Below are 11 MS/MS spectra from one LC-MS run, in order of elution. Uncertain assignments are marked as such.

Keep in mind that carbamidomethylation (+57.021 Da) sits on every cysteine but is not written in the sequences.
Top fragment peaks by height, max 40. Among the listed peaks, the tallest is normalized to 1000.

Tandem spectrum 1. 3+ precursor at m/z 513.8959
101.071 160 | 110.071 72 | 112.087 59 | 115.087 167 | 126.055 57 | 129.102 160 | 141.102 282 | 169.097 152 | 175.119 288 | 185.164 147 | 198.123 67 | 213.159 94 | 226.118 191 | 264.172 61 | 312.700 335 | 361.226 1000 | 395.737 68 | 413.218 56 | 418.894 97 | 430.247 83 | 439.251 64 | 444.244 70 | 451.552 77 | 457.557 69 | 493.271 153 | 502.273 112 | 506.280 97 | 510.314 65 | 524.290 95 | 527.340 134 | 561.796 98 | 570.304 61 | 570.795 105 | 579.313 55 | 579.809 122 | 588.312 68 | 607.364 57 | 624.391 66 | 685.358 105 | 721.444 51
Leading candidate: APQTS[+79.9663]SS[+79.9663]PPPVRR
Est. probability: 50%
Alternatives: APQT[+79.9663]SSS[+79.9663]PPPVRR, probability 40%
Localization is not certain.
Protein match: Serine/arginine repetitive matrix protein 1 (SRRM1, Q8IYB3)
Annotation (best match): y1 = 175.119 | y4 = 527.340 | y4^2+ = 264.172 | y5 = 624.391 | y5^2+ = 312.700 | y6 = 721.444 | y6^2+ = 361.226 | b2 = 169.097 | y4-17 = 510.314 | y5-17 = 607.364 | y7-98^2+ = 395.737 | y8-98^2+ = 439.251 | a2 = 141.102 | PQ-28 internal = 198.123 | PQ internal = 226.118 | Imm-Q = 101.071 | Imm-R-17 = 112.087

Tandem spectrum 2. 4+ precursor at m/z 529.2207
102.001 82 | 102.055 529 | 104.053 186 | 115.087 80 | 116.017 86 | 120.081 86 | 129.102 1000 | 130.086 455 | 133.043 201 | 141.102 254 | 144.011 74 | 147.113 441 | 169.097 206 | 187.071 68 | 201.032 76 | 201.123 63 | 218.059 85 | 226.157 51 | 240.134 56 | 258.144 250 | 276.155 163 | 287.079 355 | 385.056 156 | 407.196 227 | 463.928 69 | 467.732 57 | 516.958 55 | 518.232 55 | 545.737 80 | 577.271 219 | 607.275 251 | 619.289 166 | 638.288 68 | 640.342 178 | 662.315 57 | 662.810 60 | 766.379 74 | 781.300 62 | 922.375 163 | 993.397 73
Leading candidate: CGS[+79.9663]PREEKPAGEEAEMEK
Est. probability: 90%
Molecular formula: C81H133N24O36PS2
Calculated monoisotopic mass: 2112.8493 Da
Precursor mass error: +2.1 ppm
Protein match: CapZ-interacting protein (RCSD1, Q6JBY9)
Annotation: y1 = 147.113 | y2 = 276.155 | y3 = 407.196 | y5 = 607.275 | y8 = 922.375 | y10^2+ = 545.737 | y15^3+ = 577.271 | b2 = 218.059 | b3 = 385.056 | y1-18 = 129.102 | y1-17 = 130.086 | y2-18 = 258.144 | y4-18 = 518.232 | b3-98 = 287.079 | b14-17^2+ = 781.300 | a1 = 133.043 | PA-28 internal = 141.102 | PA internal = 169.097 | GE internal = 187.071 | KP internal = 226.157 | PREEK internal = 640.342 | Imm-E = 102.055 | Imm-M = 104.053

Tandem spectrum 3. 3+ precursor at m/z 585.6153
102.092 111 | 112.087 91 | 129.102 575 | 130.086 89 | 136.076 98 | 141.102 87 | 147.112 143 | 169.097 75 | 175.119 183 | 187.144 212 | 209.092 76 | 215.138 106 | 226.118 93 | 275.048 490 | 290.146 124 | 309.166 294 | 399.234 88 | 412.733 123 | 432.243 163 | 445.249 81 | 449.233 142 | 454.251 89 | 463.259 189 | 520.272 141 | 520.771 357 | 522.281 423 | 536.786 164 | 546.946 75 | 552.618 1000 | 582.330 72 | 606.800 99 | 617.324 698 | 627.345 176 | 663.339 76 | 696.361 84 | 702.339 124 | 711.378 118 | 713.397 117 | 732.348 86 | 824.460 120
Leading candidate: LERLDS[+79.9663]KTDPASNTK
Est. probability: 95%
Molecular formula: C69H120N21O30P
Calculated monoisotopic mass: 1753.8248 Da
Precursor mass error: -0.4 ppm
Protein match: Nuclear receptor coactivator 2 (NCOA2, Q15596)
Annotation: y1 = 147.112 | y4 = 449.233 | y5 = 520.272 | y6 = 617.324 | y6^2+ = 309.166 | y7 = 732.348 | b3 = 399.234 | b5 = 627.345 | y1-18 = 129.102 | y1-17 = 130.086 | b6-98 = 696.361 | b7-98 = 824.460 | b7-98^2+ = 412.733 | b8-98^2+ = 463.259 | b9-98^2+ = 520.771 | a2 = 215.138 | Imm-R-17 = 112.087

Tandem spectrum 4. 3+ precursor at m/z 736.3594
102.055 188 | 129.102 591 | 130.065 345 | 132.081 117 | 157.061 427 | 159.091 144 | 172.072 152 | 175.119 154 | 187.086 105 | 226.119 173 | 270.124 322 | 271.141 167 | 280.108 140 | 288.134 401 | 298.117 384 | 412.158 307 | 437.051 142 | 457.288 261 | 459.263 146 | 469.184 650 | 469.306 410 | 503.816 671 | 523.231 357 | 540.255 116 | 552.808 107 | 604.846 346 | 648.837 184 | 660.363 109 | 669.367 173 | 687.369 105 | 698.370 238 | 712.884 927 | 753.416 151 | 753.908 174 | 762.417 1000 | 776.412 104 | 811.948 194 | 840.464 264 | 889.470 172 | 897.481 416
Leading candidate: EWNGVVSESDS[+79.9663]PVKRPGRK
Est. probability: 99%
Molecular formula: C91H148N29O33P
Calculated monoisotopic mass: 2206.0532 Da
Precursor mass error: +1.4 ppm
Protein match: DNA ligase 1 (LIG1, P18858)
Annotation: y4 = 457.288 | y8^2+ = 469.306 | y9^2+ = 552.808 | y1-18 = 129.102 | y9-98^2+ = 503.816 | y11-98^2+ = 604.846 | y12-98^2+ = 669.367 | y13-98^2+ = 712.884 | y14-98^2+ = 762.417 | y15-98^2+ = 811.948 | y16-98^2+ = 840.464 | y17-98^2+ = 897.481 | b2-18 = 298.117 | b3-18 = 412.158 | b4-18 = 469.184 | a1 = 102.055 | a2 = 288.134 | NG internal = 172.072 | NGV internal = 271.141 | Imm-W = 159.091

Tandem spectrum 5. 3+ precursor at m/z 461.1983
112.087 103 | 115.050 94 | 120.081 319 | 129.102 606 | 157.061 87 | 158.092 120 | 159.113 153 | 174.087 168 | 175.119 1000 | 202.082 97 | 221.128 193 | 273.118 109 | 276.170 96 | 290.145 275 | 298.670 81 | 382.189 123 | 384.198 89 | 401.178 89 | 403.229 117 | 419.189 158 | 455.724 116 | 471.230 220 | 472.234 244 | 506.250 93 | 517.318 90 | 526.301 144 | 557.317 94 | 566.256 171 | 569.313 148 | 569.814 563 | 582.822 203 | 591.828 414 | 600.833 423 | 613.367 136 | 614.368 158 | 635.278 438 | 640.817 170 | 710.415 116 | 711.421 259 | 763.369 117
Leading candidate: NSATFKS[+79.9663]FEDR
Est. probability: 99%
Molecular formula: C56H85N16O23P
Calculated monoisotopic mass: 1380.5711 Da
Precursor mass error: +1.4 ppm
Protein match: Tumor protein D54 (TPD52L2, O43399)
Annotation: y1 = 175.119 | y2 = 290.145 | y3 = 419.189 | y4 = 566.256 | b2 = 202.082 | b3 = 273.118 | y1-17 = 158.092 | y3-18 = 401.178 | y5-98 = 635.278 | y6-98 = 763.369 | y6-98^2+ = 382.189 | y7-98^2+ = 455.724 | y8-98^2+ = 506.250 | a2 = 174.087 | FK internal = 276.170 | Imm-R-17 = 112.087 | Imm-F = 120.081

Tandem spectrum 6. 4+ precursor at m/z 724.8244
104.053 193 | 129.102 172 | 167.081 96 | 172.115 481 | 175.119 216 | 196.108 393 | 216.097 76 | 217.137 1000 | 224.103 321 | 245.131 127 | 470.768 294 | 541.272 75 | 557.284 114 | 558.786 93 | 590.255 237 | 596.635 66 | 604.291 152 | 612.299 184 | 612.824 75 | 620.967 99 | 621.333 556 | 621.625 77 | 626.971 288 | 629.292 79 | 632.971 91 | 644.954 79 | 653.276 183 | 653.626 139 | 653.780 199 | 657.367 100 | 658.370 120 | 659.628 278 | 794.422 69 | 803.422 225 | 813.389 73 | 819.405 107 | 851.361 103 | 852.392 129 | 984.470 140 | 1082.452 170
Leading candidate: MITNSLNHDS[+79.9663]PPST[+79.9663]PPRRPDTSTSK
Est. probability: 30%
Alternatives: MITNSLNHDS[+79.9663]PPS[+79.9663]TPPRRPDTSTSK, probability 15%; MITNS[+79.9663]LNHDSPPST[+79.9663]PPRRPDTSTSK, probability 5%
Localization is not certain.
Annotation (best match): y11^2+ = 621.333 | b2 = 245.131 | y1-18 = 129.102 | y11-17^2+ = 612.824 | y15-98^2+ = 803.422 | a2 = 217.137 | Imm-M = 104.053

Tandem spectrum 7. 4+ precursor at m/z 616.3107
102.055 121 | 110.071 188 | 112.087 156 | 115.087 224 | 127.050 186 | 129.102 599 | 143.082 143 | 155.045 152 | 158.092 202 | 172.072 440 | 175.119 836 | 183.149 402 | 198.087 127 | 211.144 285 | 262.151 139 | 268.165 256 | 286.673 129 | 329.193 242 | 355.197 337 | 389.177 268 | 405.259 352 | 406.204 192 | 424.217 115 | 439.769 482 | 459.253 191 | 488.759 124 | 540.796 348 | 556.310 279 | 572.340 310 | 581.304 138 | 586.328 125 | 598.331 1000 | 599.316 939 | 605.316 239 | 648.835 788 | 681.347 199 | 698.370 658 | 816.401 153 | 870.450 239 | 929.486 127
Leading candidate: AALKEWNGVVSESDS[+79.9663]PVKRPGR
Est. probability: 90%
Molecular formula: C103H169N32O36P
Calculated monoisotopic mass: 2461.2115 Da
Precursor mass error: +0.9 ppm
Protein match: DNA ligase 1 (LIG1, P18858)
Annotation: y1 = 175.119 | y3 = 329.193 | y7^2+ = 405.259 | y8^2+ = 488.759 | b2 = 143.082 | b8 = 870.450 | y1-17 = 158.092 | y8-98^2+ = 439.769 | y10-98^2+ = 540.796 | y11-98^2+ = 605.316 | y12-98^2+ = 648.835 | y13-98^2+ = 698.370 | y15-18^2+ = 816.401 | a2 = 115.087 | NG internal = 172.072 | Imm-E = 102.055 | Imm-R-17 = 112.087

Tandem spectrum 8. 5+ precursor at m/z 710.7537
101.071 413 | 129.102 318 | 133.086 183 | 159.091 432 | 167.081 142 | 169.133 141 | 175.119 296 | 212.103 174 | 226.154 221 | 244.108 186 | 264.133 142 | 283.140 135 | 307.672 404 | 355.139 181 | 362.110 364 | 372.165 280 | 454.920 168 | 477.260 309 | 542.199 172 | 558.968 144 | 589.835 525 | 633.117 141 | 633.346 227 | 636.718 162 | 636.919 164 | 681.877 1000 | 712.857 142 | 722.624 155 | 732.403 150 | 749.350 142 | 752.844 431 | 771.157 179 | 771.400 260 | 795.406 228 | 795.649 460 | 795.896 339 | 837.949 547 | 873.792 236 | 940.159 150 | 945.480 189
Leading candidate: WGQPPS[+79.9663]PTPVPRPPDADPNTPSPKPLEGRPER
Est. probability: 55%
Alternatives: WGQPPSPT[+79.9663]PVPRPPDADPNTPSPKPLEGRPER, probability 30%
Localization is not certain.
Protein match: Chromodomain-helicase-DNA-binding protein 4 (CHD4, Q14839)
Annotation (best match): y1 = 175.119 | y5^2+ = 307.672 | y8^2+ = 477.260 | y10^2+ = 589.835 | y11^2+ = 633.346 | y12^2+ = 681.877 | y12^3+ = 454.920 | y13^2+ = 732.403 | y15^2+ = 837.949 | y15^3+ = 558.968 | y24^3+ = 873.792 | b2 = 244.108 | b3 = 372.165 | b3-17 = 355.139 | PN internal = 212.103 | PK internal = 226.154 | GQP internal = 283.140 | PPS[+79.9663] internal = 362.110 | Imm-Q = 101.071 | Imm-W = 159.091

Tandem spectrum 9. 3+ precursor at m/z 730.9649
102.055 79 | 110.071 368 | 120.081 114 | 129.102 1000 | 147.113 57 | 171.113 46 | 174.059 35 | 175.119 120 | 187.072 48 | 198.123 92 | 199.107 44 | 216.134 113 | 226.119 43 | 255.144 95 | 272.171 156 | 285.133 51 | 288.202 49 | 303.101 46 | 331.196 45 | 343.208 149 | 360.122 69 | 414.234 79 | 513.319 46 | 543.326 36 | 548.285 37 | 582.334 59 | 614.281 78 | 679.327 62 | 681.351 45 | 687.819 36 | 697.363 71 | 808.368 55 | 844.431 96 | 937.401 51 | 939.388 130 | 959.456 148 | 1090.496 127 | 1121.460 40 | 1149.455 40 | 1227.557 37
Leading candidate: SKGESDDFHMDFDS[+79.9663]AVAPR
Est. probability: 99%
Molecular formula: C89H132N25O36PS
Calculated monoisotopic mass: 2189.8725 Da
Precursor mass error: +0.2 ppm
Protein match: DNA topoisomerase 2-alpha (TOP2A, P11388)
Annotation: y1 = 175.119 | y2 = 272.171 | y3 = 343.208 | y5 = 513.319 | b2 = 216.134 | y6-98 = 582.334 | y7-98 = 697.363 | y8-98 = 844.431 | y9-98 = 959.456 | y10-98 = 1090.496 | y11-98 = 1227.557 | y11-98^2+ = 614.281 | y12-98^2+ = 687.819 | y17-98^2+ = 939.388 | b2-18 = 198.123 | b2-17 = 199.107 | b3-18 = 255.144 | AV internal = 171.113 | GE internal = 187.072 | FH internal = 285.133 | Imm-E = 102.055 | Imm-H = 110.071 | Imm-F = 120.081

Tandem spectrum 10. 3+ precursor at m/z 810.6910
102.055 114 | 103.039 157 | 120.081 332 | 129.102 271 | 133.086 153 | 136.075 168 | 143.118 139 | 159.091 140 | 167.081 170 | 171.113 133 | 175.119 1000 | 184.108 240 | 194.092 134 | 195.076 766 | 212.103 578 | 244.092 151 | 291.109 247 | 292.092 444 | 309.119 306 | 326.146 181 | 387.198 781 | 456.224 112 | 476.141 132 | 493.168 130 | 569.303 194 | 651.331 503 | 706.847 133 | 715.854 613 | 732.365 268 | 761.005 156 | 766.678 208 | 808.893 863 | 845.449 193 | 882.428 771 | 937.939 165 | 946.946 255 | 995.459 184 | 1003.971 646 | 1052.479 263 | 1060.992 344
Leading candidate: NPNNEFWEANRDIYLS[+79.9663]PDR
Est. probability: 99%
Molecular formula: C103H149N30O37P
Calculated monoisotopic mass: 2429.0438 Da
Precursor mass error: +3.0 ppm
Protein match: U2 small nuclear ribonucleoprotein auxiliary factor 35 kDa subunit-related protein 2 (ZRSR2, Q15696)
Annotation: y1 = 175.119 | y3 = 387.198 | b2 = 212.103 | b3 = 326.146 | y4-98 = 456.224 | y5-98 = 569.303 | y6-98 = 732.365 | y7-98 = 845.449 | y11-98^2+ = 651.331 | y12-98^2+ = 715.854 | y13-98^2+ = 808.893 | y14-98^2+ = 882.428 | y15-98^2+ = 946.946 | y16-98^2+ = 1003.971 | y17-98^2+ = 1060.992 | b2-18 = 194.092 | b2-17 = 195.076 | b3-17 = 309.119 | a2 = 184.108 | NE internal = 244.092 | LS[+79.9663]PD internal = 493.168 | Imm-E = 102.055 | Imm-F = 120.081 | Imm-Y = 136.075 | Imm-W = 159.091

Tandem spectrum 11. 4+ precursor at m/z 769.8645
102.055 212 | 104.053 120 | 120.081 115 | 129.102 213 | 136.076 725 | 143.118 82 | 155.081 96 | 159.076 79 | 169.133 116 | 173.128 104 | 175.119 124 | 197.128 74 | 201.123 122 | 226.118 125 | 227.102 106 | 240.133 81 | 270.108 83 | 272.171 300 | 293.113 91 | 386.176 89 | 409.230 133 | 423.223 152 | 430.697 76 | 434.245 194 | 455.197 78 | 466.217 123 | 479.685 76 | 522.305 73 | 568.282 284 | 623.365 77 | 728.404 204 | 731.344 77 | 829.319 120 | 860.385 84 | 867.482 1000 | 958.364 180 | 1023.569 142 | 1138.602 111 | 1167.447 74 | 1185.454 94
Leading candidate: RNDS[+79.9663]IYEASSLYGISAMDGVPFTLHPR
Est. probability: 99%
Molecular formula: C132H203N36O45PS
Calculated monoisotopic mass: 3075.4161 Da
Precursor mass error: +4.1 ppm
Protein match: Multivesicular body subunit 12A (MVB12A, Q96EY5)
Annotation: y1 = 175.119 | y2 = 272.171 | y3 = 409.230 | y5 = 623.365 | y7 = 867.482 | y7^2+ = 434.245 | y9 = 1023.569 | y10 = 1138.602 | b3 = 386.176 | b6 = 829.319 | b7 = 958.364 | b7^2+ = 479.685 | b4-98 = 455.197 | b5-98 = 568.282 | b6-98 = 731.344 | b7-98 = 860.385 | b7-98^2+ = 430.697 | b8-98^2+ = 466.217 | b10-18 = 1185.454 | AS internal = 159.076 | VP-28 internal = 169.133 | SL-28 internal = 173.128 | VP internal = 197.128 | SL internal = 201.123 | YE internal = 293.113 | Imm-E = 102.055 | Imm-M = 104.053 | Imm-F = 120.081 | Imm-Y = 136.076

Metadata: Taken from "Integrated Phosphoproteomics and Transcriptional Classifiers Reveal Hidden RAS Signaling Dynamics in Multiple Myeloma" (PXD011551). The material is from Homo sapiens. The sample: health: multiple myeloma; strain: AMO-1; extract: phosphopeptide enrichment (Fe3+-IMAC). Enzyme: trypsin. The spectra come from Q Exactive Plus, and fragmentation was by HCD.